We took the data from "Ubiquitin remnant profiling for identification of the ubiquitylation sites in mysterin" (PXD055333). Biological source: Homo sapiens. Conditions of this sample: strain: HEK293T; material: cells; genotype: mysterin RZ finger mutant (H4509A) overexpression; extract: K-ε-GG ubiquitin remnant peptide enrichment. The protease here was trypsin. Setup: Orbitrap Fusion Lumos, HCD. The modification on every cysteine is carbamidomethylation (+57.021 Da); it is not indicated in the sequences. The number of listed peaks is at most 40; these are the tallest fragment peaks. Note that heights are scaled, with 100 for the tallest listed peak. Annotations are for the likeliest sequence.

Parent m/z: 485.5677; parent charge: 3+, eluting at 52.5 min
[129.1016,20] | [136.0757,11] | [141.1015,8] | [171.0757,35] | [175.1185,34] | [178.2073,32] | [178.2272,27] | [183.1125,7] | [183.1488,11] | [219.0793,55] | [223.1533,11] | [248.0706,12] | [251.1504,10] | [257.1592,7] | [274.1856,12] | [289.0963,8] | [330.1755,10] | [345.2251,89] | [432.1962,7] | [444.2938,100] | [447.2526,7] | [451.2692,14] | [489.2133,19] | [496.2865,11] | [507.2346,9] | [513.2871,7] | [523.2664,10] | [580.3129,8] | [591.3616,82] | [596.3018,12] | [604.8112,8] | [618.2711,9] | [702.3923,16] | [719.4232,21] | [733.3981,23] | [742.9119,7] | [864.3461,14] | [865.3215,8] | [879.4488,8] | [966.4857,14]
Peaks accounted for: 175.1185 -> y1, 219.0793 -> a2, 248.0706 -> internal SC, 257.1592 -> y2-NH3, 274.1856 -> y2, 289.0963 -> internal CQ, 330.1755 -> internal K[GG]S, 345.2251 -> y3, 444.2938 -> y4, 489.2133 -> b3, 591.3616 -> y5, 596.3018 -> y9-NH3++, 604.8112 -> y9++, 618.2711 -> internal K[GG]SCQ, 702.3923 -> y6-NH3, 719.4232 -> y6, 864.3461 -> b6, 879.4488 -> y7, 966.4857 -> y8
Potential peptides: {"DMK[GG]SCQFVAVR": "near certain, 99%"}
Mods: a diglycine remnant of ubiquitin on K3; Chemical formula: C60H99N19O19S2; Bonds covered: 9 of 10; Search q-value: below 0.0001; Taxon: Homo sapiens; Precursor neutral mass: 1453.681 Da; Residues the ladder does not order: D1-M2